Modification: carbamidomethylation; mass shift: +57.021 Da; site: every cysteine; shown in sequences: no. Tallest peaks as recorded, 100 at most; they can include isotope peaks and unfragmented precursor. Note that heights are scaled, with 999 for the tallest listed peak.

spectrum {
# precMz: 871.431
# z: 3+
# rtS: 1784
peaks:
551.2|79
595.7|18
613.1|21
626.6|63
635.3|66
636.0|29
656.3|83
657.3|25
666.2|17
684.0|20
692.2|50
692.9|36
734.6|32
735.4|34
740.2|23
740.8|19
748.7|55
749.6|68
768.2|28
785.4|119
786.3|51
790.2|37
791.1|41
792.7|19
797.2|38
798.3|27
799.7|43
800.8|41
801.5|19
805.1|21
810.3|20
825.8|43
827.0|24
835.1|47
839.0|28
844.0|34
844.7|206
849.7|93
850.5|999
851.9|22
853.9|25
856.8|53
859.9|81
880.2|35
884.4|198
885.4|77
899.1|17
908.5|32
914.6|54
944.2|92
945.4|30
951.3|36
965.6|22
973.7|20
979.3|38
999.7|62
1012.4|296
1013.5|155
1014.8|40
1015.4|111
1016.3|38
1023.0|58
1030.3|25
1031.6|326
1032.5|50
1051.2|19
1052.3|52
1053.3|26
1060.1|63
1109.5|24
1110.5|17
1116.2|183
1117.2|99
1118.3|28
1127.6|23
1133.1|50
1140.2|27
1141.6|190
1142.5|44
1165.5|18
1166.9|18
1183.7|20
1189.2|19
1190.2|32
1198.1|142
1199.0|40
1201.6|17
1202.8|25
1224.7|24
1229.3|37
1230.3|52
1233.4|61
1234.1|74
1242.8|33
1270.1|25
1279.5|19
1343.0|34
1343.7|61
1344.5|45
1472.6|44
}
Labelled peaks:
* 551.2 = y5
* 944.2 = y8 +M[+15.9949]MD
* 1015.4 = y9 +A
* 1116.2 = y10 +T
* 1343.7 = y12 +NL
* 1472.6 = y13 +E
* 656.3 = b6
* 785.4 = b7 +E
* 884.4 = b8 +V
* 1012.4 = b9 +Q
* 1031.6 = b18²⁺
* 1141.6 = b20²⁺ +GY
* 1198.1 = b21²⁺ +I
* 657.3 = b6+i
* 786.3 = b7+i
* 885.4 = b8+i
* 945.4 = y8+i
* 1013.5 = b9+i
* 1016.3 = y9+i
* 1117.2 = y10+i
* 1344.5 = y12+i
Potential peptides:
1. ALGREEEVQKENLTAM[+15.9949]MDGYIAK (90%)
2. ALGREEEVQKENLTAMM[+15.9949]DGYIAK (10%)
Modifications: oxidation on M16 | Monoisotopic mass: 2611.2622 Da | Explained intensity: 38% | Bond coverage: 12 of 22 | From protein: Formate acetyltransferase (C8U37_10827, A0A2T5IKY9) | Order taken from the database: A1-E6, N12-L13, M16-D18, G19-Y20, A22-K23

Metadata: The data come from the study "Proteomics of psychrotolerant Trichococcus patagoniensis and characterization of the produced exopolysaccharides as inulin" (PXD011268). The origin of the sample is Trichococcus patagoniensis. The sample: strain: DSM 18806T; material: cells; treatment: growth at 30 °C; extract: French press lysate, in-gel tryptic digest; fraction: gel slice a. Digestion was done with trypsin. The spectra come from LTQ Orbitrap, and fragmentation was by CID. Fragment m/z values are accurate only to about 0.5.